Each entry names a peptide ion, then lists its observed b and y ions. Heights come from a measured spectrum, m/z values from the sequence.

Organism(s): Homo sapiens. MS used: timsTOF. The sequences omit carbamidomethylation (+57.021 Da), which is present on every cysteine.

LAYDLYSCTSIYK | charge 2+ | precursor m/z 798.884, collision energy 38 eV
310.176	46	y(2)+
348.192	46	b(3)+
423.260	46	y(3)+
463.219	80	b(4)+
510.292	26	y(4)+
576.303	100	b(5)+
611.340	68	y(5)+
739.366	79	b(6)+
771.371	31	y(6)+
826.398	29	b(7)+
858.403	92	y(7)+
1021.466	88	y(8)+
1087.476	37	b(9)+
1134.550	24	y(9)+
1174.509	31	b(10)+
1249.577	41	y(10)+
1287.593	28	b(11)+
1412.640	31	y(11)+

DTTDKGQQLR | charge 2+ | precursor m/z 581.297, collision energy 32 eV
416.262	46	y(3)+
433.157	55	b(4)+
544.320	28	y(4)+
561.251	100	b(5)+
601.342	82	y(5)+
618.273	26	b(6)+
729.437	51	y(6)+
746.332	59	b(7)+
844.464	58	y(7)+
945.511	39	y(8)+
987.474	22	b(9)+

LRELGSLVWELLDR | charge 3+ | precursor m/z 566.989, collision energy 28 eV
290.146	36	y(2)+
328.690	58	b(6)++
385.232	49	b(7)++
399.235	56	b(3)+
403.230	42	y(3)+
416.222	23	y(6)++
434.766	73	b(8)++
516.314	100	y(4)+
569.341	34	b(5)+
592.327	60	b(10)++
645.357	73	y(5)+
656.373	56	b(6)+
769.457	72	b(7)+
831.436	58	y(6)+
868.525	70	b(8)+
930.504	35	y(7)+
1043.588	39	y(8)+
1054.604	16	b(9)+
1183.647	30	b(10)+

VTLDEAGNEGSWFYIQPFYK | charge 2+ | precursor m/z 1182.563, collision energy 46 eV
310.176	27	y(2)+
429.234	10	b(4)+
457.245	33	y(3)+
554.297	100	y(4)+
558.277	33	b(5)+
629.314	53	b(6)+
682.356	35	y(5)+
686.336	35	b(7)+
795.440	18	y(6)+
800.378	29	b(8)+
929.421	86	b(9)+
958.503	30	y(7)+
986.443	22	b(10)+
1073.475	26	b(11)+
1105.572	32	y(8)+
1259.554	15	b(12)+
1291.651	19	y(9)+
1406.622	37	b(13)+
1435.704	22	y(11)+
1678.790	10	y(13)+
1682.770	19	b(15)+

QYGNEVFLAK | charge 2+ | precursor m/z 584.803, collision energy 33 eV
218.150	14	y(2)+
292.129	17	b(2)+
331.234	60	y(3)+
349.151	8	b(3)+
478.302	72	y(4)+
577.371	16	y(5)+
592.236	12	b(5)+
691.305	18	b(6)+
706.413	26	y(6)+
820.456	13	y(7)+
838.373	13	b(7)+
877.478	100	y(8)+
1022.494	4	b(9)+
1040.541	26	y(9)+

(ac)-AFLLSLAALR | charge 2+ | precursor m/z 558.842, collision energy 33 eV
261.123	48	b(2)+
288.203	34	y(2)+
374.207	12	b(3)+
430.277	38	y(4)+
487.292	36	b(4)+
543.361	42	y(5)+
574.324	25	b(5)+
630.393	100	y(6)+
743.477	59	y(7)+
856.561	37	y(8)+
1003.630	10	y(9)+

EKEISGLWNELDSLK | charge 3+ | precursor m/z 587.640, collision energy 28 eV
260.197	42	y(2)+
347.229	23	y(3)+
387.187	50	b(3)+
409.716	57	y(7)++
462.256	52	y(4)+
472.248	47	b(8)++
500.271	65	b(4)+
502.756	48	y(8)++
575.340	31	y(5)+
587.304	34	b(5)+
593.791	31	b(10)++
644.325	21	b(6)+
704.383	51	y(6)+
751.362	36	b(13)++
757.409	34	b(7)+
818.425	100	y(7)+
943.488	27	b(8)+
1004.505	22	y(8)+
1186.574	23	b(10)+

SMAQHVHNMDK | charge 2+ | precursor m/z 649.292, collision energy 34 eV
262.140	35	y(2)+
290.117	37	b(3)+
393.180	53	y(3)+
418.175	32	b(4)+
507.223	45	y(4)+
555.234	100	b(5)+
644.282	60	y(5)+
654.303	29	b(6)+
743.350	25	y(6)+
791.362	18	b(7)+
880.409	32	y(7)+
905.405	46	b(8)+
1008.468	19	y(8)+
1036.445	28	b(9)+
1079.505	44	y(9)+

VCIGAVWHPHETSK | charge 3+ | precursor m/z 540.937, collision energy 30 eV
260.106	65	b(2)+
335.193	32	y(3)+
373.190	21	b(3)+
430.212	60	b(4)+
464.235	43	y(4)+
501.249	53	b(5)+
511.246	45	y(8)++
560.780	57	y(9)++
579.287	34	b(10)++
596.299	59	y(10)++
601.294	53	y(5)+
624.810	48	y(11)++
681.352	100	y(12)++
698.347	84	y(6)+
761.367	40	y(13)++
786.397	39	b(7)+
835.406	39	y(7)+
1021.485	59	y(8)+
1120.553	14	y(9)+
1248.612	28	y(11)+